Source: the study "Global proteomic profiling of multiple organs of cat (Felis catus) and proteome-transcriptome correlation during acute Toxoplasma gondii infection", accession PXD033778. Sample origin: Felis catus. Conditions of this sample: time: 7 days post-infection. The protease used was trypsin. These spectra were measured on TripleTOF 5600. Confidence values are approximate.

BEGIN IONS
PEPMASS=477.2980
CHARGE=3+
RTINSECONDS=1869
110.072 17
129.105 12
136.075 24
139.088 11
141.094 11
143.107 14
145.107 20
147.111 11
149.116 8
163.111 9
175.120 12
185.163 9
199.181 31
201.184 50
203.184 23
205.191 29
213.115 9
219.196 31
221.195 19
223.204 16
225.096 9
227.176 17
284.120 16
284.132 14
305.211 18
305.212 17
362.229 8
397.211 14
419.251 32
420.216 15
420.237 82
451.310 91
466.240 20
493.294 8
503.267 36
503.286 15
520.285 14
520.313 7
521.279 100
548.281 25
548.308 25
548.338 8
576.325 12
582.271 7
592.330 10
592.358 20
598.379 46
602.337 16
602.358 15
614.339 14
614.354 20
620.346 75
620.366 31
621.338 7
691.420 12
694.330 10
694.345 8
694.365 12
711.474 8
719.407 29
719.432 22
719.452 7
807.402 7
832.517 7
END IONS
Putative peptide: [iTRAQ8plex]-DTVVLFK[iTRAQ8plex] (prob. 99%)
Modifications: an iTRAQ 8-plex tag on the N-terminus and an iTRAQ 8-plex tag on K7 | Chemical formula: C53[13C]14H112N14[15N]2O17 | Calculated mass: 1428.8802 Da | Explained intensity: 38% | Bond coverage: 6 of 6 | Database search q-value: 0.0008 | From protein: protein disulfide-isomerase (PDIA2, A0ABI7WNV4) | Position in protein: 222-228 | Species: Felis catus | Order not fixed by the main ion series: none
Peak labels: 451.31 [y1] | 598.38 [y2] | 711.47 [y3] | 420.24 [b1] | 521.28 [b2] | 620.35 [b3] | 719.43 [b4] | 832.52 [b5] | 503.29 [b2-H2O] | 602.34 [b3-H2O] | 493.29 [a2] | 592.36 [a3] | 691.42 [a4] | 305.21 [intact tag]